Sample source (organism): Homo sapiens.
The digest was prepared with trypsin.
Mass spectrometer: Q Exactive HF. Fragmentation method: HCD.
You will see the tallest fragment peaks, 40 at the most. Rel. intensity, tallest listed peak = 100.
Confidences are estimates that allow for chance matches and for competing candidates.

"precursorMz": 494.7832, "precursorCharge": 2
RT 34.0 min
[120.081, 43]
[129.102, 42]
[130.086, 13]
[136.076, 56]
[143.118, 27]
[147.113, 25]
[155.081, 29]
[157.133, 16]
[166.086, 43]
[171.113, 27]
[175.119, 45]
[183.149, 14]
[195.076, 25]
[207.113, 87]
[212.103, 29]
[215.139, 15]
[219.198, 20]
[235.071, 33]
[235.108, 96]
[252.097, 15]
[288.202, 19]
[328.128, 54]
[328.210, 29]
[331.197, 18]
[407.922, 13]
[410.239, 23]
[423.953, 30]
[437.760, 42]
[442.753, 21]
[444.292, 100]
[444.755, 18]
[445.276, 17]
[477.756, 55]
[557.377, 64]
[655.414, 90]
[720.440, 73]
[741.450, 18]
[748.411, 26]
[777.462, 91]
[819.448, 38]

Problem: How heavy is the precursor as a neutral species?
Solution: The expression (m/z − 1.00728) × 2 evaluates to 987.552 Da.

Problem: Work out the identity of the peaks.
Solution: y1 +R at 175.12; y2 +L at 288.20; y3 +K[Formyl] at 444.29; y4 +I at 557.38; y5 +Y at 720.44; y6 +G at 777.46; y7^2 +P at 437.76; b2 +NP at 212.10; b2-NH3 at 195.08; b3-NH3 at 252.10; imm Y at 136.08

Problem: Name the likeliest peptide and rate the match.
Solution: NPGYIK[Formyl]LR (90%)